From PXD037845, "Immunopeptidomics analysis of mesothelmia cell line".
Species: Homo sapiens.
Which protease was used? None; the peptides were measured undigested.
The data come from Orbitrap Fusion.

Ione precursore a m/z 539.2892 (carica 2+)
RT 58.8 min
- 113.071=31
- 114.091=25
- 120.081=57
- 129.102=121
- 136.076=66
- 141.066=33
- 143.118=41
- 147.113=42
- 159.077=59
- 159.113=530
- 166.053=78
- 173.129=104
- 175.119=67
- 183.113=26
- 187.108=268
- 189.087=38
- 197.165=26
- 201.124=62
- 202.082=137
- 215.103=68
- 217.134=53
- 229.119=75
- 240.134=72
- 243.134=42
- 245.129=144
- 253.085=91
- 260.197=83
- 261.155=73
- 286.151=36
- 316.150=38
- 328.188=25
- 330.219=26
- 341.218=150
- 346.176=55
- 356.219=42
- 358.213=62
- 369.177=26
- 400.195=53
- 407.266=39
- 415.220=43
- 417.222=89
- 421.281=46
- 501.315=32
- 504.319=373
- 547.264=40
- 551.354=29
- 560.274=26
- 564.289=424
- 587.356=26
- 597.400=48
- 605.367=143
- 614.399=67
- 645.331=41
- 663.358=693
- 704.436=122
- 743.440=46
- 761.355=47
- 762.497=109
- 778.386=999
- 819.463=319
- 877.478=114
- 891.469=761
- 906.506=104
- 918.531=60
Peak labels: 175.119 [y1 +R] | 417.222 [y3 +NQ] | 564.289 [y4 +F] | 663.358 [y5 +V] | 778.386 [y6 +D] | 891.469 [y7 +I] | 187.108 [b2 +SV] | 415.220 [b4 +ID] | 286.151 [y2-NH3] | 400.195 [y3-NH3] | 547.264 [y4-NH3] | 761.355 [y6-NH3] | 159.113 [a2] | 201.124 [int. ID-CO] | 215.103 [int. DV] | 229.119 [int. ID] | 328.188 [int. VID] | 120.081 [immonium F]
Peptide matches:
1) SVIDVFNQR, 99%
Monoisotopic mass: 1076.5615 Da
Precursor mass error: +2.2 ppm
Intensity explained: 55%
Bond coverage: 6 of 8
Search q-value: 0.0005
Organism: Homo sapiens
Neutral mass: 1076.564 Da
Apparently also in the isolation window: GTVDVTPFIK [z=2] - 147.113 [y1] | 159.077 [b2] | 260.197 [y2] | 407.266 [y3] | 504.319 [y4] | 605.367 [y5] | 704.436 [y6] | 819.463 [y7] | 918.531 [y8]